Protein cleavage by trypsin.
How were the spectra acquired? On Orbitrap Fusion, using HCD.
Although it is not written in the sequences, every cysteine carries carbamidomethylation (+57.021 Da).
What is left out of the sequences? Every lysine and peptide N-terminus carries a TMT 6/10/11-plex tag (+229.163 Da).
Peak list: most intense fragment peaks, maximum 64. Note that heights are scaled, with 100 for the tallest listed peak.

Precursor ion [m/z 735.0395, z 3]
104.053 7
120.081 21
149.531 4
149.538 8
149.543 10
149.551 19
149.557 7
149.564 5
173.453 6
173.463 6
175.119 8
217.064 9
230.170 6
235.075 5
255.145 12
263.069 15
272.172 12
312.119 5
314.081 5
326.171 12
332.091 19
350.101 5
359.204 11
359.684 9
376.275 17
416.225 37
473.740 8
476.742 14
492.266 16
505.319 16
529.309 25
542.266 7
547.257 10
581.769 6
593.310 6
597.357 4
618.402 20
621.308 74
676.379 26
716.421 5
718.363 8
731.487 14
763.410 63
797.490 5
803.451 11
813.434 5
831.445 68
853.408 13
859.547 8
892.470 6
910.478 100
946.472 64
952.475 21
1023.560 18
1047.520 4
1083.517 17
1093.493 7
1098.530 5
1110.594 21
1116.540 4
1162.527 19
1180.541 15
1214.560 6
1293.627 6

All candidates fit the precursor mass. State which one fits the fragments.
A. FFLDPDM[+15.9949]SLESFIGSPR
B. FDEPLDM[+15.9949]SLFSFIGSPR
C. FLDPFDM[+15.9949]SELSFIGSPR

FDEPLDM[+15.9949]SLFSFIGSPR (B). Looking at matched b and y ions, we get 8 for A, 17 for B and 7 for C.

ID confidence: 0.99
Ion assignments: 104.05 Imm-M, 120.08 Imm-F, 175.12 y1, 217.06 int. M[+15.9949]S-H2O, 230.17 cleaved tag, 235.08 int. M[+15.9949]S, 255.15 y2-NH3, 263.07 int. DM[+15.9949], 272.17 y2, 326.17 int. PLD, 332.09 int. DM[+15.9949]S-H2O, 350.10 int. DM[+15.9949]S, 359.20 y3, 416.23 y4, 492.27 b2, 529.31 y5, 593.31 a3, 621.31 b3, 676.38 y6, 718.36 b4, 763.41 y7, 803.45 a5, 813.43 b5-H2O, 831.45 b5, 892.47 y8-H2O, 910.48 y8, 946.47 b6, 1023.56 y9, 1110.59 y10, 1116.54 b8-CH4SO, 1162.53 b8-H2O, 1180.54 b8, 1293.63 b9